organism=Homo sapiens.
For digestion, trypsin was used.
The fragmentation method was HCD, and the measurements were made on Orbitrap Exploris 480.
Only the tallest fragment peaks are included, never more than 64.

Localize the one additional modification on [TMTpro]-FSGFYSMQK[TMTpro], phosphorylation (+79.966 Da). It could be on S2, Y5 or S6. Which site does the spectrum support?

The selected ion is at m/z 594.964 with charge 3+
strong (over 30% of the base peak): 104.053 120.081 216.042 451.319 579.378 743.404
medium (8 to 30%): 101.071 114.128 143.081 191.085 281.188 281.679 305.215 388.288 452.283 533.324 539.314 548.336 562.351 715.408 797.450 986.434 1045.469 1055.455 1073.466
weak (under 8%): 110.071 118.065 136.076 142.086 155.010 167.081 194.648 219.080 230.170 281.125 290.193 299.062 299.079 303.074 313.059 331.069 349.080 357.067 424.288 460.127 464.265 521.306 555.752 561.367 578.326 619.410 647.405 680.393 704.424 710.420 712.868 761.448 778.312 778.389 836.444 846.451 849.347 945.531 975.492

The modification is located at Y5, i.e. [TMTpro]-FSGFY[Phospho]SMQK[TMTpro]. For y4 at 797.450 and b5 at 986.434, Y5 gives a match and placement on S6 gives none. Placement on Y5 fits b2 at 539.314 and b4 at 743.404; placement on S2 does not.

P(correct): 99%
Peak identities:
m/z 101.071: immonium Q
m/z 104.053: immonium M
m/z 120.081: immonium F
m/z 136.076: immonium Y
m/z 191.085: int(SM-CO)
m/z 216.042: immonium Y(ph)
m/z 219.080: int(SM)
m/z 281.679: y2-NH3++
m/z 290.193: y2++
m/z 303.074: int(Y[Phospho]S-CO)
m/z 305.215: cleaved tag
m/z 313.059: int(Y[Phospho]S-H2O)
m/z 331.069: int(Y[Phospho]S)
m/z 424.288: a1
m/z 451.319: y1
m/z 452.283: b1
m/z 521.306: b2-H2O
m/z 539.314: b2
m/z 561.367: y2-H2O
m/z 562.351: y2-NH3
m/z 578.326: b3-H2O
m/z 579.378: y2
m/z 710.420: y3
m/z 715.408: a4
m/z 743.404: b4
m/z 797.450: y4
m/z 986.434: b5
m/z 1045.469: a6
m/z 1055.455: b6-H2O
m/z 1073.466: b6